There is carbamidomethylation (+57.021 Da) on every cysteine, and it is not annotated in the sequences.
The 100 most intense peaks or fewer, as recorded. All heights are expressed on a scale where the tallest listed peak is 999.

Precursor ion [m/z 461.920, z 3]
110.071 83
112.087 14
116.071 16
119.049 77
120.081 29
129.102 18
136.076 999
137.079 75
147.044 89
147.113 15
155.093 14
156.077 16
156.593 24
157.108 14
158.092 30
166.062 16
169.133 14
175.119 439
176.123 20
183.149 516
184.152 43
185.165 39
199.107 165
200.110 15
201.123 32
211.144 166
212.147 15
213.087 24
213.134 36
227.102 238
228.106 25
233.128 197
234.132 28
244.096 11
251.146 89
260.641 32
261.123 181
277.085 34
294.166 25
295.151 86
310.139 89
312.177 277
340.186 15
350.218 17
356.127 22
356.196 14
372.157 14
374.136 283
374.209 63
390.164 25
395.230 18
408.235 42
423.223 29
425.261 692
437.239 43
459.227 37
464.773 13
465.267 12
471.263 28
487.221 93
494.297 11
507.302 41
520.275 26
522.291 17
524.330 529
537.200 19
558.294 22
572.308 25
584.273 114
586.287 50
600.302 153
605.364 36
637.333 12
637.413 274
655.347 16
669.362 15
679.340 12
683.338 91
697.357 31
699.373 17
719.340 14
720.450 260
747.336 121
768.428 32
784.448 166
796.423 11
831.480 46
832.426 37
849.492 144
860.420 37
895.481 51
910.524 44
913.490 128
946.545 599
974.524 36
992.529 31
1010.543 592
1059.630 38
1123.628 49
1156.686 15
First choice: YPLPEM(ox)IVIHR
Confidence: high, 99%
Modified residues: oxidation on M6; Elemental formula: C64H102N16O16S; Monoisotopic mass: 1382.7380 Da; Bonds covered: 9 of 10; Precursor neutral mass: 1382.738 Da; Residues the ladder does not order: Y1-P2
Matched peaks: y1 175.119, y2 312.177, y2 2+ 156.593, y3 425.261, y3 2+ 213.134, y4 524.330, y5 637.413, y6 784.448, y7 913.490, y8 1010.543, y9 1123.628, b2 261.123, b3 374.209, b4 471.263, b5 600.302, b6 747.336, b7 860.420, y1-H2O 157.108, y1-NH3 158.092, y2-H2O 294.166, y2-NH3 295.151, y3-NH3 408.235, y4-NH3 507.302, y6-CH4SO 720.450, y7-CH4SO 849.492, y7-H2O 895.481, y8-CH4SO 946.545, y8-H2O 992.529, y9-CH4SO 1059.630, y10-CH4SO 1156.686, b3-H2O 356.196, b6-CH4SO 683.338, b7-CH4SO 796.423, a2 233.128, a5 572.308, a6 719.340, a7 832.426, internal PL-CO 183.149, internal PE-CO 199.107, internal PL 211.144, internal PE 227.102, internal EM(ox) 277.085, internal LPE 340.186, internal VIH 350.218, internal PEM(ox)-H2O 356.127, internal PEM(ox) 374.136, internal PLPE 437.239, internal LPEM(ox) 487.221, internal PLPEM(ox) 584.273, internal PEM(ox)IV 586.287, internal PLPEM(ox)I 697.357, internal PEM(ox)IVI 699.373, imm H 110.071, imm R-NH3 112.087, imm Y 136.076, imm Y isotope 137.079, y1 isotope 176.123, internal PL-CO isotope 184.152, internal PE-CO isotope 200.110, internal PL isotope 212.147, internal PE isotope 228.106, a2 isotope 234.132

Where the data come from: Species listed for the study: Spodoptera frugiperda and Trichoplusia ni. Experimental condition: strain: Sf21; material: cells; extract: tryptic peptides, high pH reversed-phase prefractionated; method: MaxQuant Andromeda peak list, HCD FTMS. The digest was prepared with trypsin. Where isotope peaks gave a fragment's charge, it was converted to its singly charged m/z.